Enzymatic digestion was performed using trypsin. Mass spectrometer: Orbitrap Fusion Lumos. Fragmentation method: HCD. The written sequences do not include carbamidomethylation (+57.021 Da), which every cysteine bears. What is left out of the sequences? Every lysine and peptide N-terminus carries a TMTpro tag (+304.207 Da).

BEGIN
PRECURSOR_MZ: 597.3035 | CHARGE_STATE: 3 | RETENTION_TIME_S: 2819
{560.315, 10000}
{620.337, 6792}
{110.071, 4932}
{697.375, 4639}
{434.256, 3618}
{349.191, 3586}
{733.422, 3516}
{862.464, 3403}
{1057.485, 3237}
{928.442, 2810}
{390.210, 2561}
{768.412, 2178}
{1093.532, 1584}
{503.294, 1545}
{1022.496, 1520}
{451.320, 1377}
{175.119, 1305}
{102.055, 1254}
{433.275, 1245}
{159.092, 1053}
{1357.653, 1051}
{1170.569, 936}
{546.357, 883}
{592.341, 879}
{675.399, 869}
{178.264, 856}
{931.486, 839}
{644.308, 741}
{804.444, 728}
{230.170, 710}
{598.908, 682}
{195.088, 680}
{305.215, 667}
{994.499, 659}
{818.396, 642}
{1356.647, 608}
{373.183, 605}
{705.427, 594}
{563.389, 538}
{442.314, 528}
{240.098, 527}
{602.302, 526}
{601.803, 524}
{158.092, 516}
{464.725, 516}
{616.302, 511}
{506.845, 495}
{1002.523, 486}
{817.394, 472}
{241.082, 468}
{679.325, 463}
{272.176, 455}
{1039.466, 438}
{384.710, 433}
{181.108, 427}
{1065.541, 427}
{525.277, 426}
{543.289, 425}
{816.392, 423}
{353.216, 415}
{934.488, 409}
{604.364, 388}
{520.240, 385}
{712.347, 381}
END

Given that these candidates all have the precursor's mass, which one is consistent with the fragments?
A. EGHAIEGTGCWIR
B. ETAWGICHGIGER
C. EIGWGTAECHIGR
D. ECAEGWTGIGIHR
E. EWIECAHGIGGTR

Answer: E, EWIECAHGIGGTR.

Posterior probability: 99%
Annotation:
175.119  y1
390.210  y4
503.294  y5
560.315  y6
697.375  y7
349.191  y7++
768.412  y8
384.710  y8++
928.442  y9
464.725  y9++
1057.485  y10
1170.569  y11
1356.647  y12
434.256  b1
620.337  b2
733.422  b3
862.464  b4
1022.496  b5
1093.532  b6
644.308  b8++
158.092  y1-NH3
373.183  y4-NH3
543.289  y6-NH3
1039.466  y10-H2O
520.240  y10-H2O++
592.341  a2
705.427  a3
994.499  a5
1065.541  a6
195.088  int. HG
102.055  imm E
110.071  imm H
159.092  imm W
305.215  cleaved tag